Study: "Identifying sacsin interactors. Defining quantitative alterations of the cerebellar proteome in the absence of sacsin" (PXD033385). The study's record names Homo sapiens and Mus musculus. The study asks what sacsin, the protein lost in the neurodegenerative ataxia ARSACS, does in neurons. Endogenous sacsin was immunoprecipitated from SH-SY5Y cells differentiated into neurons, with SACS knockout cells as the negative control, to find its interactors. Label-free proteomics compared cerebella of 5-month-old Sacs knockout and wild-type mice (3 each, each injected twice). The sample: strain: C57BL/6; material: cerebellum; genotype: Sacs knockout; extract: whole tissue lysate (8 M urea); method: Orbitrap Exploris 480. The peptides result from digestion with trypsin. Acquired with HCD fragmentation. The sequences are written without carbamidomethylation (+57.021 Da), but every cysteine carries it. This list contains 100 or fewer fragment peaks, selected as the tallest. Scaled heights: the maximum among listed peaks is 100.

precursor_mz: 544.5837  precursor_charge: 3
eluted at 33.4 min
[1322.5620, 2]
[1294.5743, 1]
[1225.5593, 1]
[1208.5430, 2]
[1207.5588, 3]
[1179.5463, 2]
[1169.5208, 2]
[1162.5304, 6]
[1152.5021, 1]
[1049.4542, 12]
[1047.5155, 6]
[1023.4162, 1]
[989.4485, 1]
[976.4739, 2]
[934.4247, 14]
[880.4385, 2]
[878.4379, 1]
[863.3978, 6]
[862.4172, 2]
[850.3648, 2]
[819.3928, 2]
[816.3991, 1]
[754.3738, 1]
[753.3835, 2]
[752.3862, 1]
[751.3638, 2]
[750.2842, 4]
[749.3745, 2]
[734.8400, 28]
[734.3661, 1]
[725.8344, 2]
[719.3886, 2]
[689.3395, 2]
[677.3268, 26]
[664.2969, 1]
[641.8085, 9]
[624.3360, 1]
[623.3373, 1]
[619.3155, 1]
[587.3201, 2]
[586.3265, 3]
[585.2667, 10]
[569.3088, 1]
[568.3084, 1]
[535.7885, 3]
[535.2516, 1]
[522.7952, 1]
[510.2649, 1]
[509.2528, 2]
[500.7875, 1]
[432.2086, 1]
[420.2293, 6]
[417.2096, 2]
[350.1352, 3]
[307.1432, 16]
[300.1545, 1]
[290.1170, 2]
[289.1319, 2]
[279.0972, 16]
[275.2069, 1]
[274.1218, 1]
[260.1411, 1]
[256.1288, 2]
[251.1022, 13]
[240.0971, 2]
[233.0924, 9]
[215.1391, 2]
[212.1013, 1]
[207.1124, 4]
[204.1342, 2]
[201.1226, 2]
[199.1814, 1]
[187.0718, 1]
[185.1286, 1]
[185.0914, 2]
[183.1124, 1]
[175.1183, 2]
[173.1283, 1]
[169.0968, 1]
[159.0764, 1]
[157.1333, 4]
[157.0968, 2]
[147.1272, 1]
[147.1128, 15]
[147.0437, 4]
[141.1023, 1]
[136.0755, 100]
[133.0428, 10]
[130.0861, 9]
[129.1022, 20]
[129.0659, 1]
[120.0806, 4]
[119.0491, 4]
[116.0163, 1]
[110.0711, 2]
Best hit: YDAIYRGEEDLCK
Probability correct: 99%
Not ruled out: none close
Mods: only the fixed ones; Error: -0.3 ppm; Matched intensity: 66%; Residues whose order the peaks leave open: Y5-R6, G7-E8
Fragment annotation:
* 136.0755 = imm Y
* 734.8400 = y12++
* 677.3268 = y11++
* 129.1022 = y1-H2O
* 279.0972 = b2
* 307.1432 = y2
* 147.1128 = y1
* 251.1022 = a2
* 585.2667 = y9++
* 133.0428 = imm C(cam)
* 641.8085 = y10++
* 130.0861 = y1-NH3
* 420.2293 = y3
* 157.1333 = internal AI-CO
* 350.1352 = b3
* 850.3648 = y7
* 289.1319 = y2-H2O
* 725.8344 = y12-H2O++
* 290.1170 = y2-NH3
* 1169.5208 = y9
* 274.1218 = internal LC
* 664.2969 = y5
* 187.0718 = internal DA
* 535.2516 = y4
* 159.0764 = internal DA-CO
* 185.1286 = internal AI
* 1152.5021 = y9-NH3
* 300.1545 = internal DAI